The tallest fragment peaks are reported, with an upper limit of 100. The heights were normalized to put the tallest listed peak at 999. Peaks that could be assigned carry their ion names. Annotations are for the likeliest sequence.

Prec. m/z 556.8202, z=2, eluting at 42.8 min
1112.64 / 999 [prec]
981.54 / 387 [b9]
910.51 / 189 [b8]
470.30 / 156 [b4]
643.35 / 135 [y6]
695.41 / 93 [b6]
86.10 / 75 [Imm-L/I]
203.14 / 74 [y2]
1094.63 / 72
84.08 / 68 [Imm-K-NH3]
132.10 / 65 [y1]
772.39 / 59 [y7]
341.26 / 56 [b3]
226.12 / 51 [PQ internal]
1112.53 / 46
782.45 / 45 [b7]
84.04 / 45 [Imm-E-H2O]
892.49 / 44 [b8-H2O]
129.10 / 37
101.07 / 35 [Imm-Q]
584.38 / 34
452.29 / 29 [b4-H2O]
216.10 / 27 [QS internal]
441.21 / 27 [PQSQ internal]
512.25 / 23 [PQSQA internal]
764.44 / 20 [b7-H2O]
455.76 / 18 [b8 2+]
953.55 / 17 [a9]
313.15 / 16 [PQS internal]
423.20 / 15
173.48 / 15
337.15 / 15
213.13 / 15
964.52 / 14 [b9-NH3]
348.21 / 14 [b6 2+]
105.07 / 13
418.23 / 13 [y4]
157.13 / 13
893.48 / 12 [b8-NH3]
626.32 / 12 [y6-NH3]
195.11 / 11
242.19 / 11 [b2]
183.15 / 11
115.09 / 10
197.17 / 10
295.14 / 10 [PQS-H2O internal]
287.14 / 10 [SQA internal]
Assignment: KLVEPQSQAL
How sure: 99%
Formula: C49H85N13O16
Theoretical neutral mass: 1111.6237 Da
Precursor mass error: +1.9 ppm
Explained intensity: 90%
Cleavages seen: 7 of 9
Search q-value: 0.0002
Protein: Amyloid beta precursor protein binding family B member 1 (APBB1, O00213)
Order not shown by the fragments: K1-L2, P5-Q6

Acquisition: Sample origin: Homo sapiens. Proteolytic digestion was not part of the sample preparation. MS instrument: Orbitrap Fusion.